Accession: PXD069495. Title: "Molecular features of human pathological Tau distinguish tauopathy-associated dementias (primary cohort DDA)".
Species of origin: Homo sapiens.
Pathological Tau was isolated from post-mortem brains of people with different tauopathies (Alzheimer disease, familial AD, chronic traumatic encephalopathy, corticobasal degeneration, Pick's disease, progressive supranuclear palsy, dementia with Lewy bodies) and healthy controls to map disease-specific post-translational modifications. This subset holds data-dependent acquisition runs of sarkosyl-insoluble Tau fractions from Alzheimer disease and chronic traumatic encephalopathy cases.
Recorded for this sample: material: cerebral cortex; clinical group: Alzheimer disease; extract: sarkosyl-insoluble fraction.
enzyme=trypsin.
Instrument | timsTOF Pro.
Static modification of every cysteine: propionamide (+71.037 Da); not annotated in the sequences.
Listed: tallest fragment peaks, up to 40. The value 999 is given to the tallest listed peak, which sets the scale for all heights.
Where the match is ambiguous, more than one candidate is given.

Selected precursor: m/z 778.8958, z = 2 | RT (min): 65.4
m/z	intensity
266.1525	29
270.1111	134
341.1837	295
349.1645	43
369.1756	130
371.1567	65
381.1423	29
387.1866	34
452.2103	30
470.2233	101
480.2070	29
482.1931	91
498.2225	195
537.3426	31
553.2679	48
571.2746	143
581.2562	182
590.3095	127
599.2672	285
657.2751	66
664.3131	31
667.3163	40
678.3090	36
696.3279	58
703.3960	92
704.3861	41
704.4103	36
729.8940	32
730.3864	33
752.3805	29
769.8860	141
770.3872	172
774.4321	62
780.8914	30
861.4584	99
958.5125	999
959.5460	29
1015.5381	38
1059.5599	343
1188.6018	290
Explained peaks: y2 +CR at 349.1645 | y4 +QI at 590.3095 | y5 +I at 703.3960 | y6 +A at 774.4321 | y7 +S at 861.4584 | y8 +P at 958.5125 | y9 +T at 1059.5599 | y10 +E at 1188.6018 | b3 +GPD at 270.1111 | b4 +V at 369.1756 | b5 +E at 498.2225 | b6 +T at 599.2672 | b7 +P at 696.3279 | b5-H2O at 480.2070 | b6-H2O at 581.2562 | b7-H2O at 678.3090 | a4 at 341.1837 | a5 at 470.2233 | a6 at 571.2746 | parent-H2O^2 at 769.8860 | parent-NH3^2 at 770.3872
Match: GPDVETPSAIQICR
Posterior probability: 0.99
Other possibilities: nothing close
Modified residues: only the fixed ones
Elemental formula: C65H109N19O23S
Intensity explained: 84%
Bond coverage: 9 of 13
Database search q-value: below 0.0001
Precursor neutral mass: 1555.777 Da
Specificity: one end was not made by the enzyme
Stretches of unproven order: G1-D3, Q11-I12, C13-R14